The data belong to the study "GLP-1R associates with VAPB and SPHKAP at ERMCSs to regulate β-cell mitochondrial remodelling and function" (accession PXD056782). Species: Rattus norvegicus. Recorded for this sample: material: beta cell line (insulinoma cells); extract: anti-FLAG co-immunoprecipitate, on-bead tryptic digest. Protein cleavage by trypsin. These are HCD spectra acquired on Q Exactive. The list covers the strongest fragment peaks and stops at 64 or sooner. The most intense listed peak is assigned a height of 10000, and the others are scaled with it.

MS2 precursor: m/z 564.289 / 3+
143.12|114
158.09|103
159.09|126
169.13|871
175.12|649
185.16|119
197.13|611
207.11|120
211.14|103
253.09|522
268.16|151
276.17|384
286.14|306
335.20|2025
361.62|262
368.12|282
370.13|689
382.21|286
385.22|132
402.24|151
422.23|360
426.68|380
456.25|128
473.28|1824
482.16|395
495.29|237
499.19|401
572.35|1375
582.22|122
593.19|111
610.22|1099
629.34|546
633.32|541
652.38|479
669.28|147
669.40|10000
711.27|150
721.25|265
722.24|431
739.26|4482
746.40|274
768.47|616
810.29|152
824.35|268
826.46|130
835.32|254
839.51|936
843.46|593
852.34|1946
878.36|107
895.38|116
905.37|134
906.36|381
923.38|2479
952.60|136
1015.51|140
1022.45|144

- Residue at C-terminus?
  That is arginine (R).

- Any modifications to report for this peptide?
  No reportable modification.

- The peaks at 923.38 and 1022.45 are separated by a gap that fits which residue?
  Here the gap is 99.07, a match for valine (V) with its residue mass of 99.07.

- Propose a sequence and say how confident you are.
  DHDNQEIAVPVANLR - 99%

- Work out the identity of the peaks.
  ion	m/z
y1-NH3	158.09
internal VP-CO	169.13
y1	175.12
internal VP	197.13
b2	253.09
internal AVP	268.16
y6++	335.20
b6-NH3++	361.62
b3	368.12
b6++	370.13
internal PVAN	382.21
y3-NH3	385.22
y3	402.24
b7++	426.68
y4-NH3	456.25
y4	473.28
b4	482.16
internal PVANL	495.29
y5	572.35
a5	582.22
b5-NH3	593.19
b5	610.22
y6	669.40
a6	711.27
b6-H2O	721.25
b6-NH3	722.24
b6	739.26
y7	768.47
a7	824.35
b7-NH3	835.32
y8	839.51
b7	852.34
a8	895.38
b8-H2O	905.37
b8-NH3	906.36
b8	923.38
b9	1022.45

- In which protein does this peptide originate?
  Nucleoplasmin-3 (Npm3, D3ZYK9), residues 88 to 102 (shared; other genes: 1).

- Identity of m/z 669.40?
  The ion y6 accounts for m/z 669.40: the last 6 residues (PVANLR), charge 1+.

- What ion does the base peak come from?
  m/z 669.40 is y6: the last 6 residues (PVANLR), charge 1+.

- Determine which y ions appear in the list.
  y1, y3, y4, y5, y6, y7 and y8.